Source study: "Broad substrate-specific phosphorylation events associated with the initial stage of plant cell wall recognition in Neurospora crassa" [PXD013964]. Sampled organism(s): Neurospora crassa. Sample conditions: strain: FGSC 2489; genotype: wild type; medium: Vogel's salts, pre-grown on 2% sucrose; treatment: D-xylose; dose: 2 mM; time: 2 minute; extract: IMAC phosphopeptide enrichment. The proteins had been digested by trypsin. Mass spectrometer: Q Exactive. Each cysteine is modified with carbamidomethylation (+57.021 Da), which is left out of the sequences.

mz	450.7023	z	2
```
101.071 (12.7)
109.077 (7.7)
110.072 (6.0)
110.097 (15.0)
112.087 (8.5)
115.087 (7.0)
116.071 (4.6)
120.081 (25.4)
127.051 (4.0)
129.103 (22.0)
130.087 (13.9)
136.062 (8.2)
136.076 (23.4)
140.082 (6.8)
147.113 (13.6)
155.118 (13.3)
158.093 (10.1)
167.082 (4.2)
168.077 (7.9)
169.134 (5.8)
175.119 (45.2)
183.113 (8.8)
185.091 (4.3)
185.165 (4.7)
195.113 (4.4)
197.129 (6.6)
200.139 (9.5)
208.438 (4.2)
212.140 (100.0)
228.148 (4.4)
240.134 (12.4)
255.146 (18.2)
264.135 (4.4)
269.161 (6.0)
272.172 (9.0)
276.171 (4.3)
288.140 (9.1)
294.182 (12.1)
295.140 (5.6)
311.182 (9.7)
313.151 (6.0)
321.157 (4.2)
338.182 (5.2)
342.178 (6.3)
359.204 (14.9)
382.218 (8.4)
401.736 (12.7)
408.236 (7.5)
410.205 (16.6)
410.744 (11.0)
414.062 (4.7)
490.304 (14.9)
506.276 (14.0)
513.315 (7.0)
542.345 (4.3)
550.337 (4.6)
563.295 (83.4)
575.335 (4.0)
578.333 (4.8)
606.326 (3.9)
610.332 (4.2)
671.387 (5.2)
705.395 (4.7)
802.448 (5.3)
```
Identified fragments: {"112.087": "Imm-R-NH3", "120.081": "Imm-F", "127.051": "b(2)-H3PO4", "158.093": "y(1)-NH3", "175.119": "y(1)", "240.134": "b(3)-H3PO4", "255.146": "y(2)-NH3", "272.172": "y(2)", "342.178": "y(3)-NH3", "359.204": "y(3)", "506.276": "y(4)", "563.295": "y(5)"}
Call: GS(ph)LGFSPR, very high, 99%
Modifications: phosphorylation on S2; Elemental formula: C36H58N11O14P; Calculated mass: 899.3902 Da; Precursor mass error: -0.2 ppm; Share of listed intensity explained: 33%; Bond coverage: 5 of 7; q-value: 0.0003; From protein: Clustered mitochondria protein homolog (clu1, Q7RY84); Protein positions: 1219-1226; Organism: Neurospora crassa; Observed mass: 899.390 Da; Order taken from the database: G1-L3